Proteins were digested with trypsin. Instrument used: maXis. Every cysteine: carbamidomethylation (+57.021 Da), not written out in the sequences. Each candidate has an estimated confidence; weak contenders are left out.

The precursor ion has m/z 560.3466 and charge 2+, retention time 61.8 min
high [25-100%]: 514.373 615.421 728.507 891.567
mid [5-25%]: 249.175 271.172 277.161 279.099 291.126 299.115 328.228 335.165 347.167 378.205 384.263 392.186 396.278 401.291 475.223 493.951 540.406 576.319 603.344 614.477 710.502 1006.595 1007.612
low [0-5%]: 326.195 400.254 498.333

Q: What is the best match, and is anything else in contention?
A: {"LDYLTLLLR": "99%"}

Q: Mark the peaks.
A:
401.291 → y3
514.373 → y4
615.421 → y5
728.507 → y6
891.567 → y7
1006.595 → y8
392.186 → b3
384.263 → y3-NH3
249.175 → y4-NH3^2+
710.502 → y6-H2O
279.099 → int DY
378.205 → int YLT

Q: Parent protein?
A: Replication factor C subunit 1 (LOC123412767, A0A8I6YY23), residues 859 to 867.

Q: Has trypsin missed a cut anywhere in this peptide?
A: None.